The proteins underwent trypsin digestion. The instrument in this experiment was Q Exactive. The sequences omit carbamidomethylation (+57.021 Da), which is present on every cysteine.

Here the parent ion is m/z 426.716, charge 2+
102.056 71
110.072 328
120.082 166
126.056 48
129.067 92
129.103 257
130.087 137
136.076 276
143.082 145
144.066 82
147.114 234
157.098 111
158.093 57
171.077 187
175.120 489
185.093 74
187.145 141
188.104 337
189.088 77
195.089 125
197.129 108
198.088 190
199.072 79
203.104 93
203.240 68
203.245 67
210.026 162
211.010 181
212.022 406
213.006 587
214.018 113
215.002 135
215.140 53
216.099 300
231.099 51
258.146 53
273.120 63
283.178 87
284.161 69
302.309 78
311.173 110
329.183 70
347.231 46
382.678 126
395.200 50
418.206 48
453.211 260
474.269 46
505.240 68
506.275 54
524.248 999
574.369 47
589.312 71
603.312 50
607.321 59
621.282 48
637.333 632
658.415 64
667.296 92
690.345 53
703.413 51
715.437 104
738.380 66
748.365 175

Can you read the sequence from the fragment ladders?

The precursor sits at m/z 426.716 with charge 2+, so the neutral mass is 851.417 Da.

y-ion series, C-terminus onward, starting at 19.018 (water plus a proton):
y1 175.120: +156.102 = R
y3 453.211: +278.091 = a gap (could be D + Y, or F + M, or M + M(+15.99), in either order)
y4 524.248: +71.037 = A
y5 637.333: +113.085 = L/I
y6 738.380: +101.047 = T
Step from the last y ion to MH+: 114.04 = N

From the N-terminus, the b series, with one proton (1.007) as its origin:
b2 216.099: +215.092 = a gap (could be N + T, or Q + S, in either order)
b3 329.183: +113.084 = L/I

Together the steps give NTLA{278.091}R, with each open stretch written as its mass. Mass does not tell L from I, so L stands for either.

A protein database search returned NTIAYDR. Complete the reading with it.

YD weighs 278.090, for the gap of 278.091.
The whole peptide comes to 851.414 Da, against 851.417 measured.

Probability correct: 99%
Assigned peaks: {"imm(Y)": 136.076, "y1-NH3": 158.093, "y1": 175.120, "int(TI-CO)": 187.145, "a2": 188.104, "int(TI-H2O)": 197.129, "b2-H2O": 198.088, "b2-NH3": 199.072, "int(TI)": 215.140, "b2": 216.099, "y2-NH3": 273.120, "b3-H2O": 311.173, "b3": 329.183, "prec-NH3^2+": 418.206, "y3": 453.211, "y4": 524.248, "y5": 637.333, "y6": 738.380}